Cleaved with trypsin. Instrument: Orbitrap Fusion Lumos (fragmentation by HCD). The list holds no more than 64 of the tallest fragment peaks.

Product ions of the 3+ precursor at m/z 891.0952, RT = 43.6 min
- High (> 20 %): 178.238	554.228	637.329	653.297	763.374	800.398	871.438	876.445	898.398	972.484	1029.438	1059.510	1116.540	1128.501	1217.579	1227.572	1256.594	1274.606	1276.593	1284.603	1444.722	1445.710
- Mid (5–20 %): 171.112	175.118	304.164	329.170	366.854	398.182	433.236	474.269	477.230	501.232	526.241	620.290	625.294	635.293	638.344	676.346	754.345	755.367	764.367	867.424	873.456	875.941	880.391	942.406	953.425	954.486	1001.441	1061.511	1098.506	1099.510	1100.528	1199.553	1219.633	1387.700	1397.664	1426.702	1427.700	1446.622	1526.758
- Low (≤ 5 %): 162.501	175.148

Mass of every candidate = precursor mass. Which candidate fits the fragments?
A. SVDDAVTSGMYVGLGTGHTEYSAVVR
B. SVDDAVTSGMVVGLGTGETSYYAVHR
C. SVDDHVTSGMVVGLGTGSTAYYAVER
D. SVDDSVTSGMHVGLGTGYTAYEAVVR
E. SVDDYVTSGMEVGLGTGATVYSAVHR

Candidate C. Looking at matched b and y ions, we get 2 for A, 1 for B, 23 for C, 2 for D and 1 for E.

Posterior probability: 0.99
Interpreted peaks: 175.118 y1; 304.164 y2; 474.269 y4; 637.329 y5; 800.398 y6; 871.438 y7; 972.484 y8; 1059.510 y9; 1116.540 y10; 1217.579 y11; 1274.606 y12; 1387.700 y13; 1444.722 y14; 554.228 b5; 653.297 b6; 754.345 b7; 898.398 b9; 1029.438 b10; 1128.501 b11; 1227.572 b12; 1284.603 b13; 1397.664 b14; 1099.510 b22²⁺; 954.486 y8-H2O; 1098.506 y10-H2O; 1199.553 y11-H2O; 1256.594 y12-H2O; 1426.702 y14-H2O; 1427.700 y14-NH3; 1526.758 y15-NH3; 763.374 y15-H2O²⁺; 635.293 b6-H2O; 880.391 b9-H2O; 625.294 a6; 1001.441 a10